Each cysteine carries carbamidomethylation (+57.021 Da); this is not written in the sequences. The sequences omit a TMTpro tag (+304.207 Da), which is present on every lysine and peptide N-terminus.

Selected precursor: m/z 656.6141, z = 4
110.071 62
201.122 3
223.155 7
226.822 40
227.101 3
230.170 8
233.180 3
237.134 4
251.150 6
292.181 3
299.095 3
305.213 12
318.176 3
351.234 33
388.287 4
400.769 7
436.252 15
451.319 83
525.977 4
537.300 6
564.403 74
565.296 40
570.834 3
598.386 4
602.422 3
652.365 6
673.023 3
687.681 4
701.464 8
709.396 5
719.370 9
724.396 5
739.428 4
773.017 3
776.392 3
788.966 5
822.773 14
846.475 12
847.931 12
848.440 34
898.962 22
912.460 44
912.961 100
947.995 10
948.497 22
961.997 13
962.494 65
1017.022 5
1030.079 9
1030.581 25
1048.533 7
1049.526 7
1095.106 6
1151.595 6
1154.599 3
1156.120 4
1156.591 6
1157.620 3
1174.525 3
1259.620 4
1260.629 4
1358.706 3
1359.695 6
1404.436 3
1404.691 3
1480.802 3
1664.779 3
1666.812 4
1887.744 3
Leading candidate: MEPGTIDVIRYDEVHLK
Confidence: confident, 99%
Chemical formula: C105[13C]14H193N25[15N]4O34S
Intensity explained: 48%
From protein: Endonuclease/exonuclease/phosphatase domain-containing protein (Bd2360, Q6MKM8)
Location: 322-338
Taxon: Bdellovibrio bacteriovorus
Precursor neutral mass: 2622.427 Da
Order not fixed by the main ion series: P3-G4, T5-D7, V8-D12
Ions assigned: 451.32 y1, 564.40 y2, 701.46 y3, 351.23 y3++, 400.77 y4++, 525.98 y10+++, 1030.08 y15++, 436.25 b1, 565.30 b2, 719.37 b4, 1048.53 b7, 847.93 b12++, 912.46 b13++, 962.00 b14++, 537.30 a2, 223.16 int HL-CO, 227.10 int EP, 237.13 int VH, 251.15 int HL, 110.07 imm. H, 305.21 intact tag

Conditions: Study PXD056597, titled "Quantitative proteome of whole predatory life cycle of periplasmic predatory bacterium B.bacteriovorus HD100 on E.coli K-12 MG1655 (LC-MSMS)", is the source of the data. The sample was prepared from Bdellovibrio bacteriovorus HD100. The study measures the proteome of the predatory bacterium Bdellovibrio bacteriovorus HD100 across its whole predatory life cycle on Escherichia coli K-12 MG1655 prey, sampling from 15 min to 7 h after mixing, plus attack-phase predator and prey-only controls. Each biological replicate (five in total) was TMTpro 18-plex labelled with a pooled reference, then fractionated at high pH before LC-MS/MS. Conditions of this sample: strain: HD100 and K-12 MG1655; material: cell pellet; genotype: wild type; medium: Ca/HEPES buffer. Protease: trypsin. Instrument = Orbitrap Fusion Lumos.